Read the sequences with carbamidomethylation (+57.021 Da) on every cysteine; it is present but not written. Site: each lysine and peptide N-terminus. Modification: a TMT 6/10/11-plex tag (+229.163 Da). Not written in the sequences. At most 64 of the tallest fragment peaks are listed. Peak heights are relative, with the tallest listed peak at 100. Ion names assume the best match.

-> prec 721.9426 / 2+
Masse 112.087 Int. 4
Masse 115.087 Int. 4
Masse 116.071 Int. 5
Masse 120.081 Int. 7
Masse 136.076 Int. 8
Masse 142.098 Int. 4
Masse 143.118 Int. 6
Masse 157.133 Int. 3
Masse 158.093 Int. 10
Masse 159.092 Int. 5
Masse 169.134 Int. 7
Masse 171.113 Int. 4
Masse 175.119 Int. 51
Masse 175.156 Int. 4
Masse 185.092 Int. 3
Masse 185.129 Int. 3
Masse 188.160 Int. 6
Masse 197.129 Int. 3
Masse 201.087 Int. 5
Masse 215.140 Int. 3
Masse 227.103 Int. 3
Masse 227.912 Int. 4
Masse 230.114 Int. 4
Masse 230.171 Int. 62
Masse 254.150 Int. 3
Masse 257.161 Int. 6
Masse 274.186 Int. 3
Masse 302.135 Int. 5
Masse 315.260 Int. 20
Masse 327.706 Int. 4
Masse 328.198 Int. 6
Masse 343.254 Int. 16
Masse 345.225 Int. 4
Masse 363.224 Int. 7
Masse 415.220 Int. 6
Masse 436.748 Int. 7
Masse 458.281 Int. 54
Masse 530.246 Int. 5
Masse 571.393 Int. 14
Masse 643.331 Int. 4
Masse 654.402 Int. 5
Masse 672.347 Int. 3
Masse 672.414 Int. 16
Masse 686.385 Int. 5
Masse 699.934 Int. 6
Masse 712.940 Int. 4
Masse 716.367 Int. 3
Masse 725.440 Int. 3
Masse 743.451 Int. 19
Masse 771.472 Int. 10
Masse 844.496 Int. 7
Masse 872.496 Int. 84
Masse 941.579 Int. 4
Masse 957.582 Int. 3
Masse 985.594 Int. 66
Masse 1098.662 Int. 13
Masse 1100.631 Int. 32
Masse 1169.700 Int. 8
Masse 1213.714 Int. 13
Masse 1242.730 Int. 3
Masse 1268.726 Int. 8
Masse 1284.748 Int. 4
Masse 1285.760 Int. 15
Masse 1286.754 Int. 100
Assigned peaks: b6 = 872.496, tag ion = 230.171, b2 = 458.281, y1 = 175.119, y10 = 1100.631, a1 = 315.260, b5 = 743.451, b4 = 672.414, b1 = 343.254, y5 = 571.393, b8 = 1098.662, y1-NH3 = 158.093, y7 = 771.472, b9 = 1169.700, a6 = 844.496, y2-NH3 = 257.161, y3-NH3 = 328.198, int(AV-CO) = 143.118, int(ITAE) = 415.220, int(AE) = 201.087, b4-H2O = 654.402, int(TAE) = 302.135, int(AV) = 171.113, immonium R-NH3 = 112.087, y3 = 345.225, precursor-H2O(2+) = 712.940, y2 = 274.186, int(LA-CO) = 157.133, int(IT-H2O) = 197.129, int(LA) = 185.129, int(IT) = 215.140, b5-H2O = 725.440
Top candidate: LDITAEILAVR, high
Intensity explained: 60%; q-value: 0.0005; Organism: Homo sapiens; Neutral mass: 1441.871 Da

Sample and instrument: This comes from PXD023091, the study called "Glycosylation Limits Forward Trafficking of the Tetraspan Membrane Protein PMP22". The sample is from Homo sapiens. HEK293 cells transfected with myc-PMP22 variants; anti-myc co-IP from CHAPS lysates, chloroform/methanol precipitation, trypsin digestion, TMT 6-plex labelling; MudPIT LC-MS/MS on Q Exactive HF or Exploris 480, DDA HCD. Experimental condition: strain: HEK293; material: cell lysate; treatment: anti-myc co-immunoprecipitation (PMP22 bait); extract: anti-myc immunoprecipitate; method: TMT 6-plex, MudPIT LC-MS/MS. The proteins were cleaved with trypsin. These are HCD spectra.